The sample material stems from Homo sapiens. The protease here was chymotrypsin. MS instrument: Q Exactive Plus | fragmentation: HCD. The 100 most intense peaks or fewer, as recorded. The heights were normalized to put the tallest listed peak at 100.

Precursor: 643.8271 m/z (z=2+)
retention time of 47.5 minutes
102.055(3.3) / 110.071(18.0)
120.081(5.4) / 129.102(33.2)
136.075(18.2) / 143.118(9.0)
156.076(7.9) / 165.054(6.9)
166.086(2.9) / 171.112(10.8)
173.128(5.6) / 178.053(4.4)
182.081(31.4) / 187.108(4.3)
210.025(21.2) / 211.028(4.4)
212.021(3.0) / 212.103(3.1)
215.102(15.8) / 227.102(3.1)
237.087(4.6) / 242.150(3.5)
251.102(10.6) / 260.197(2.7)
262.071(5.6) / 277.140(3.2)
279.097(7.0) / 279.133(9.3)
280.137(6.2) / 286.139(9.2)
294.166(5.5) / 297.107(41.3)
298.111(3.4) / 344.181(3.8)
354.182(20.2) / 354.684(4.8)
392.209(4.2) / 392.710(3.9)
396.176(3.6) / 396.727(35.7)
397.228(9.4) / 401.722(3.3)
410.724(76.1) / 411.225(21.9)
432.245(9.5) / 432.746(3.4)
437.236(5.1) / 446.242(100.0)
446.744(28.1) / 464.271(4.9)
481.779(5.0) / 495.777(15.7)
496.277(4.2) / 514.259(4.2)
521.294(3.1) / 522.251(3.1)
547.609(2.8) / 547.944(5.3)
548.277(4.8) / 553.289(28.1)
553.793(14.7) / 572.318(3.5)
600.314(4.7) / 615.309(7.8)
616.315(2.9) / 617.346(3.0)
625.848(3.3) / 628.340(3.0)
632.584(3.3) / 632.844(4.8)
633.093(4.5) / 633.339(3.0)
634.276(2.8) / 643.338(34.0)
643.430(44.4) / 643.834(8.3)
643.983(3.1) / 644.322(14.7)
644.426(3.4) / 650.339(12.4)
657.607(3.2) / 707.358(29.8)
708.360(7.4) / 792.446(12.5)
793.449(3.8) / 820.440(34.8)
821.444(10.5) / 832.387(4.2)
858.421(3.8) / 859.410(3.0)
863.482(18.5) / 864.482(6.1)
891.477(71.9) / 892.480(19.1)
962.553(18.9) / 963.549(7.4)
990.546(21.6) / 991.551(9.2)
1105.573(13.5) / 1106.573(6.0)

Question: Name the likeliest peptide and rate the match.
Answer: HRVAGEGLAVDY (high)

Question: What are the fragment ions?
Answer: 102.055 = imm. E; 110.071 = imm. H; 136.075 = imm. Y; 143.118 = int VA-CO; 171.112 = int VA; 182.081 = y1+; 187.108 = int VD-CO; 215.102 = int VD; 242.150 = int GLA; 277.140 = b2-NH3+; 279.097 = y2-H2O+; 286.139 = int AVD; 294.166 = b2+; 297.107 = y2+; 298.111 = y2+ 13C; 354.182 = b7++; 354.684 = b7++ 13C; 396.176 = y3+; 401.722 = b8-H2O++; 410.724 = b8++; 411.225 = b8++ 13C; 437.236 = b9-H2O++; 446.242 = b9++; 446.744 = b9++ 13C; 464.271 = b4+; 495.777 = b10++; 496.277 = b10++ 13C; 521.294 = b5+; 553.289 = b11++; 553.793 = b11++ 13C; 650.339 = b6+; 707.358 = b7+; 708.360 = b7+ 13C; 792.446 = a8+; 793.449 = a8+ 13C; 820.440 = b8+; 821.444 = b8+ 13C; 863.482 = a9+; 864.482 = a9+ 13C; 891.477 = b9+; 892.480 = b9+ 13C; 962.553 = a10+; 963.549 = a10+ 13C; 990.546 = b10+; 991.551 = b10+ 13C; 1105.573 = b11+; 1106.573 = b11+ 13C

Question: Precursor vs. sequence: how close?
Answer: The m/z calculates to 643.8280, so the error is -1.4 ppm.

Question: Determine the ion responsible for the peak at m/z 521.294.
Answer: m/z: 521.294 | Ion: b5+ | Description: the first 5 residues (HRVAG), charge 1+

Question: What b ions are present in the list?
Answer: b2, b4, b5, b6, b7, b8, b9, b10 and b11.